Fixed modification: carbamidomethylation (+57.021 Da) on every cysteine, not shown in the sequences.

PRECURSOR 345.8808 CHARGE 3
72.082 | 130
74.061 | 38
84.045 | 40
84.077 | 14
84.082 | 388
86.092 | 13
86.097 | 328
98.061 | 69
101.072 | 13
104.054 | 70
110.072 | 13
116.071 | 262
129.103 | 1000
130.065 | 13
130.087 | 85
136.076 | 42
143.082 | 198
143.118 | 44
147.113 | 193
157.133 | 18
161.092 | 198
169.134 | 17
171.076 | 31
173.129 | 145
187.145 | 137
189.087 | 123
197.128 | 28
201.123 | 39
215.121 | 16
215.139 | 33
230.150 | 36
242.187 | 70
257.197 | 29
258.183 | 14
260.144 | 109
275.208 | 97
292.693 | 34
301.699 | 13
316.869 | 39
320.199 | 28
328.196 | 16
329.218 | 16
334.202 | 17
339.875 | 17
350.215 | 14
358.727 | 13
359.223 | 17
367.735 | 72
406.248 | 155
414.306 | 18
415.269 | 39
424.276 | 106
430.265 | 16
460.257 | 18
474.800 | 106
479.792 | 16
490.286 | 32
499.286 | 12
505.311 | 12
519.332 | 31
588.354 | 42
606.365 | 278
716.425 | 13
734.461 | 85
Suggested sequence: STLKSIMKK
ID confidence: confident
PTMs: none
Protein: KN motif and ankyrin repeat domain-containing protein 1 (KANK1, Q14678)
Location: 972-980
Taxon: Homo sapiens
What each peak is: 147.113 y1, 74.061 y1++, 275.208 y2, 406.248 y3, 519.332 y4, 606.365 y5, 734.461 y6, 367.735 y6++, 424.276 y7++, 474.800 y8++, 316.869 y8+++, 189.087 b2, 430.265 b4, 129.103 y1-H2O, 130.087 y1-NH3, 257.197 y2-H2O, 258.183 y2-NH3, 588.354 y5-H2O, 358.727 y6-H2O++, 359.223 y6-NH3++, 415.269 y7-H2O++, 171.076 b2-H2O, 499.286 b5-H2O, 161.092 a2, 339.875 parent-H2O+++, 173.129 internal SI-CO, 187.145 internal TL-CO, 197.128 internal TL-H2O, 201.123 internal SI, 215.139 internal TL, 242.187 internal LK, 260.144 internal MK, 329.218 internal LKS, 460.257 internal KSIM, 84.082 immonium K-NH3, 86.097 immonium L/I, 104.054 immonium M

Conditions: Organism of origin: Homo sapiens. Sample conditions: material: glioblastoma cell line cells. Ion dissociation was performed by HCD.